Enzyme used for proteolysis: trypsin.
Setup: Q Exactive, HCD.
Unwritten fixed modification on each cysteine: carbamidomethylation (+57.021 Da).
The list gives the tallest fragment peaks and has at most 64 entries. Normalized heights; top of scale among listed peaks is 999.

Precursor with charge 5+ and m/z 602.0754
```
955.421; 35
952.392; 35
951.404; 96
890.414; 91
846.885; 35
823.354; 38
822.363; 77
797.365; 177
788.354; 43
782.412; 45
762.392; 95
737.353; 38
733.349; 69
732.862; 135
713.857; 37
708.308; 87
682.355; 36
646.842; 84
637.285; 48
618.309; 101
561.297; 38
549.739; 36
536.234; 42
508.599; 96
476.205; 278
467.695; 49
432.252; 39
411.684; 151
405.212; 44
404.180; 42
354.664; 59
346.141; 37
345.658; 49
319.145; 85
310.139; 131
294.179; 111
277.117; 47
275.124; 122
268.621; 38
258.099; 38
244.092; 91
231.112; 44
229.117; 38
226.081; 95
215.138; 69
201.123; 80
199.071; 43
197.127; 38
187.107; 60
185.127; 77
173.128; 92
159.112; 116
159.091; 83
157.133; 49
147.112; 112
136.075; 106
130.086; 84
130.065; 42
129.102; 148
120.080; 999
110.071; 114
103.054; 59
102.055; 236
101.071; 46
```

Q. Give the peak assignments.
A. 101.071 -> immonium Q | 102.055 -> immonium E | 110.071 -> immonium H | 120.080 -> immonium F | 129.102 -> y1-H2O | 130.086 -> y1-NH3 | 147.112 -> y1 | 159.091 -> immonium W | 159.112 -> int(SV-CO) | 187.107 -> int(SV) | 201.123 -> int(VE-CO) | 226.081 -> int(NE-H2O) | 229.117 -> int(VE) | 244.092 -> int(NE) | 268.621 -> b4(2+) | 275.124 -> b2 | 277.117 -> int(EF) | 294.179 -> y2 | 310.139 -> b5-H2O(2+) | 319.145 -> b5(2+) | 345.658 -> b6-H2O(2+) | 354.664 -> b6(2+) | 404.180 -> b3-H2O | 405.212 -> y3-NH3 | 411.684 -> b7(2+) | 467.695 -> b8-NH3(2+) | 476.205 -> b8(2+) | 536.234 -> b4 | 549.739 -> b9(2+) | 618.309 -> y9(2+) | 637.285 -> b5 | 737.353 -> y5 | 788.354 -> y12-H2O(2+) | 797.365 -> y12(2+) | 822.363 -> b7 | 890.414 -> y14(2+) | 951.404 -> b8

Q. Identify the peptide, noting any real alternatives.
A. HHFNTANEFESVENDLRNDWEQFK
Match confidence: high, 99%